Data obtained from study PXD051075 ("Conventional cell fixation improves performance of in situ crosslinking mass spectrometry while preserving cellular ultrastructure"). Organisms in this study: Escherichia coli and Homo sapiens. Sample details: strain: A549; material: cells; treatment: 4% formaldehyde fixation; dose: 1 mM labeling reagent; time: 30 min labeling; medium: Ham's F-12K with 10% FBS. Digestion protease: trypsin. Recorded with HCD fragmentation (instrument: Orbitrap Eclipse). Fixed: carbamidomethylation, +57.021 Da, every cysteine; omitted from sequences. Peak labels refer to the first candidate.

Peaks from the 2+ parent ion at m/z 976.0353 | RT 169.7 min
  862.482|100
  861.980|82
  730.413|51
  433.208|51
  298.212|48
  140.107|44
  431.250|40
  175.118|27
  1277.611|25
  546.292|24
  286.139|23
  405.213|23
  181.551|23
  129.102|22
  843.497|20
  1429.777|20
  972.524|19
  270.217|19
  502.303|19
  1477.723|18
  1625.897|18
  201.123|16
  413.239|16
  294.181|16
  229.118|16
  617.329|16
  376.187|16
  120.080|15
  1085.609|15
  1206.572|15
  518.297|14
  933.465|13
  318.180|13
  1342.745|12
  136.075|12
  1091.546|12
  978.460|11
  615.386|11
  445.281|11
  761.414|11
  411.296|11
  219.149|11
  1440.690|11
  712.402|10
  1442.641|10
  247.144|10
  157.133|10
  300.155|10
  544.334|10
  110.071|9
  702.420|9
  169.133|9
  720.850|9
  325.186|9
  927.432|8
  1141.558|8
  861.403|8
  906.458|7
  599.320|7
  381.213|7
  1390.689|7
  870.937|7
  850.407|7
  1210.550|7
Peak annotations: no assignments
Sequence: unidentified
Measured neutral mass: 1950.056 Da